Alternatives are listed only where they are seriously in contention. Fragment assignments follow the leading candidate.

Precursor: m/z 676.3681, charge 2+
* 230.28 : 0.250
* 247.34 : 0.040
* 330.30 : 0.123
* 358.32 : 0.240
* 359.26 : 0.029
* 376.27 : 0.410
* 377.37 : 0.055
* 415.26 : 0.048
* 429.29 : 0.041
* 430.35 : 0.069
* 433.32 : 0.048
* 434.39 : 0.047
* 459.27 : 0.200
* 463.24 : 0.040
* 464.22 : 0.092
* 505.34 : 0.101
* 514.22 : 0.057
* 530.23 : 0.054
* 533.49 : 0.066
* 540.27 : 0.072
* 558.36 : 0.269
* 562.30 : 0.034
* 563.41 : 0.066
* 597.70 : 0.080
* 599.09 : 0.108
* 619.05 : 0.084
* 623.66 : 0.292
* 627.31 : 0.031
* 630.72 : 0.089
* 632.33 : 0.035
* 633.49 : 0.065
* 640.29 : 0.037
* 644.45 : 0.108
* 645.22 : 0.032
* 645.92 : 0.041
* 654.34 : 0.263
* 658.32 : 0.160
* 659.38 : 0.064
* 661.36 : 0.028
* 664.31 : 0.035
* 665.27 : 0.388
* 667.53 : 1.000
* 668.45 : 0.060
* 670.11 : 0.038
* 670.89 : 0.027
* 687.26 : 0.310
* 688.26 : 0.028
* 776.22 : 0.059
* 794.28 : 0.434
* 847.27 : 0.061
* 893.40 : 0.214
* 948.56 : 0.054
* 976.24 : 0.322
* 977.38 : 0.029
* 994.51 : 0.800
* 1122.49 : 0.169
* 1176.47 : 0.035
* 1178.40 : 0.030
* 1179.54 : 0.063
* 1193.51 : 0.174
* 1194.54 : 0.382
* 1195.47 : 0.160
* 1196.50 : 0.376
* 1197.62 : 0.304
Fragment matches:
y1+ +K[TMT6plex]	376.27
y2+ +E	505.34
y3+ +C[Carbamidomethyl]	665.27
y4+ +E	794.28
y5+ +V	893.40
y6+ +T	994.51
b1+ +[TMT6plex]-Q	358.32
b2+ +T	459.27
b3+ +V	558.36
b4+ +E	687.26
b5+ +C[Carbamidomethyl]	847.27
b6+ +E	976.24
b3-H2O+	540.27
a1+	330.30
a3+	530.23
a6+	948.56
parent-H2O++	667.53
y1+ isotope	377.37
b4+ isotope	688.26
ID: [TMT6plex]-QTVEC[Carbamidomethyl]EK[TMT6plex]
Match confidence: 0.99
Elemental formula: C51[13C]8H100N12[15N]2O19S
Matched intensity: 54%
Protein: Leucine-rich repeat and calponin homology domain-containing protein 2 (Lrch2, Q3UMG5)
Position in protein: 511-517
Observed mass: 1350.722 Da
Order not shown by the fragments: none

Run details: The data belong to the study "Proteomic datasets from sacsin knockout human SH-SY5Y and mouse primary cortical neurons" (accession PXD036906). Sample organism: Mus musculus. Peptides were produced with trypsin as the protease. Fragmentation used: CID. The fragment scans are low resolution (about ±0.5 m/z).